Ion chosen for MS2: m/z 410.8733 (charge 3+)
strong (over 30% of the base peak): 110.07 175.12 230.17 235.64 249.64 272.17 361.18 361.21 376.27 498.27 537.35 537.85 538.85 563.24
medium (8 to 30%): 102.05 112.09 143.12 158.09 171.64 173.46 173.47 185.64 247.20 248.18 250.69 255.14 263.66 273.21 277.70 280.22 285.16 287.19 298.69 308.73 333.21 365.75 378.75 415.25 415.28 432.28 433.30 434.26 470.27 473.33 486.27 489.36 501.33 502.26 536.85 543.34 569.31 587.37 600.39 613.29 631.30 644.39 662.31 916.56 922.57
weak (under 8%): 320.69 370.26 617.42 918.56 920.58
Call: (tmt)-MHAVSDGER (confidence 99%)
PTMs: a TMT 6/10/11-plex tag on the N-terminus | Chemical formula: C47[13C]4H84N15[15N]O17S | Calculated mass: 1229.6026 Da | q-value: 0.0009 | Protein match: ABC transporter domain-containing protein (CTHT_0061890, G0SFF8) | Location: 139-147 | Species: Chaetomium thermophilum | Observed mass: 1229.598 Da | Order not shown by the fragments: S5-D6, G7-E8
Matched peaks:
175.12  y1
361.18  y3
563.24  y5
662.31  y6
361.21  b1
498.27  b2
249.64  b2^2+
569.31  b3
285.16  b3^2+
158.09  y1-NH3
333.21  a1
470.27  a2
102.05  immonium E
110.07  immonium H
112.09  immonium R-NH3
230.17  intact tag

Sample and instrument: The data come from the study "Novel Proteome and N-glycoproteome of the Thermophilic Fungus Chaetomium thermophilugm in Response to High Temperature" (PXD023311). The analysed material came from Thermochaetoides thermophila. Recorded for this sample: strain: CGMCC 3.17990; material: mycelium; medium: CCM medium; time: 3 days growth; temperature: 30, 50 and 55 °C mixed in one TMT set; fraction: 6. The digest was prepared with trypsin. The spectra come from Q Exactive Plus, and fragmentation was by HCD.